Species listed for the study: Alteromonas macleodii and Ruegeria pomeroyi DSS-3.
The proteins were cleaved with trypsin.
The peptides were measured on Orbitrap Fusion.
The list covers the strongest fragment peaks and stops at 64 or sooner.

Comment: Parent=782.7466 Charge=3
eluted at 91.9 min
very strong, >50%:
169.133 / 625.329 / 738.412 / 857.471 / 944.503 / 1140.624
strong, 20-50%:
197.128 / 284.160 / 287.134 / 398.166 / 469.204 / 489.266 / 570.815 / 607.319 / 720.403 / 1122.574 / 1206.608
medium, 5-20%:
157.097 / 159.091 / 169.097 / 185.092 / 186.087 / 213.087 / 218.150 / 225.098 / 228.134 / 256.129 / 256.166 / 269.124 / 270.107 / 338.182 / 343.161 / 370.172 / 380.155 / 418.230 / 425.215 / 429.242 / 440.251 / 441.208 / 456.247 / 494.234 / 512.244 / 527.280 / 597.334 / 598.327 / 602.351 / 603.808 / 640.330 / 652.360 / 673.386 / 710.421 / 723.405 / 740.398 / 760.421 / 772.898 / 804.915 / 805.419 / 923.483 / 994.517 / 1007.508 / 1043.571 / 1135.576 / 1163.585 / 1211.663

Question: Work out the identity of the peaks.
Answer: 218.150: y2 +AK, 418.230: y4 +AE, 489.266: y5 +A, 602.351: y6 +I, 673.386: y7 +A, 760.421: y8 +S, 857.471: y9 +P, 429.242: y9++, 944.503: y10 +S, 1043.571: y11 +V, 1140.624: y12 +P, 570.815: y12++, 1211.663: y13 +A, 804.915: y17++, 338.182: b3 +ISH, 425.215: b4 +S, 512.244: b5 +S, 625.329: b6 +L, 738.412: b7 +L, 1007.508: b10 +PDG, 1135.576: b11 +Q, 1206.608: b12 +A, 603.808: b12++, 597.334: y13-H2O++, 494.234: b5-H2O, 607.319: b6-H2O, 720.403: b7-H2O, 710.421: a7, 157.097: SP-CO internal, 169.097: AP internal, 169.133: PV-CO internal, 185.092: SP internal, 186.087: GQ internal, 197.128: PV internal, 213.087: PD internal, 225.098: SH internal, 256.129: PSA internal, 256.166: AIA internal, 270.107: PDG internal, 284.160: PVS internal, 343.161: SPSA internal, 398.166: PDGQ internal, 440.251: PSAIA internal, 469.204: PDGQA internal, 805.419: y17++ isotope

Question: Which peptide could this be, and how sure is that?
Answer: ISHSSLLPDGQAPVSPSAIAAEAK (very strong, 99%)